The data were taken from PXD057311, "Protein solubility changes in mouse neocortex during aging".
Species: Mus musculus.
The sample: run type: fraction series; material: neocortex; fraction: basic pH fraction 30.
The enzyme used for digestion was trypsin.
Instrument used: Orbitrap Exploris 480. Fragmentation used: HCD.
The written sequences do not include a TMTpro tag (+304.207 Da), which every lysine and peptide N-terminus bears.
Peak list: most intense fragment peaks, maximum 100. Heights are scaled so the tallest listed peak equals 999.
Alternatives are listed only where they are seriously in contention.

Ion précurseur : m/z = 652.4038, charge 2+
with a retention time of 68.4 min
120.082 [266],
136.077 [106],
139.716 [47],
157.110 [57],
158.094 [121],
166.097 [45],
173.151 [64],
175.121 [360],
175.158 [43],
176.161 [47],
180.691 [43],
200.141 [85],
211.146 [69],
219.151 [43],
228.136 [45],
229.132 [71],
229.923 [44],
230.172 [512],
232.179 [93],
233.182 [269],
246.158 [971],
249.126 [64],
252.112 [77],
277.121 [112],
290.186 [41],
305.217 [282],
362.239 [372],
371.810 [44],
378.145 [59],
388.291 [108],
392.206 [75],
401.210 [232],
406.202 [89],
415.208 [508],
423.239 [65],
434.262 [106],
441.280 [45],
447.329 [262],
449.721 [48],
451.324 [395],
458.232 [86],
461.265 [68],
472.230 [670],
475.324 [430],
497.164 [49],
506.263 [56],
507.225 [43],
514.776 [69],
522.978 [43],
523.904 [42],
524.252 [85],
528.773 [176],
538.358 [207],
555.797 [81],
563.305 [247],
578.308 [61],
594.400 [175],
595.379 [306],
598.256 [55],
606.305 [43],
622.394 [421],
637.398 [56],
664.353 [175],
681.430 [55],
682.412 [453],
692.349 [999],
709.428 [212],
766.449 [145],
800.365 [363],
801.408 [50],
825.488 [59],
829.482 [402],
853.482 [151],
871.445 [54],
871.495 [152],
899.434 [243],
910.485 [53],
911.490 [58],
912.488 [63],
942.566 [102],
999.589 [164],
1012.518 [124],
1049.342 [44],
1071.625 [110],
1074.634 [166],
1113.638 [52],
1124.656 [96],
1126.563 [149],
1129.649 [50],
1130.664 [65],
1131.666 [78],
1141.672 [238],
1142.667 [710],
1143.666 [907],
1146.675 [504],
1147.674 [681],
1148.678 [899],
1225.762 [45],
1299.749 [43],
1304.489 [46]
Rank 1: GLFSGSK - 99%
Elemental formula: C47[13C]14H100N10[15N]4O16; Share of listed intensity explained: 25%; Measured neutral mass: 1302.793 Da; Order not shown by the fragments: none
Identified fragments:
y1 451.324
y2 538.358
y3 595.379
y4 682.412
y5 829.482
y6 942.566
b1 362.239
b2 475.324
b3 622.394
b4 709.428
b5 766.449
b6 853.482
a2 447.329
a3 594.400
a4 681.430
a6 825.488
imm F 120.082
cleaved tag 305.217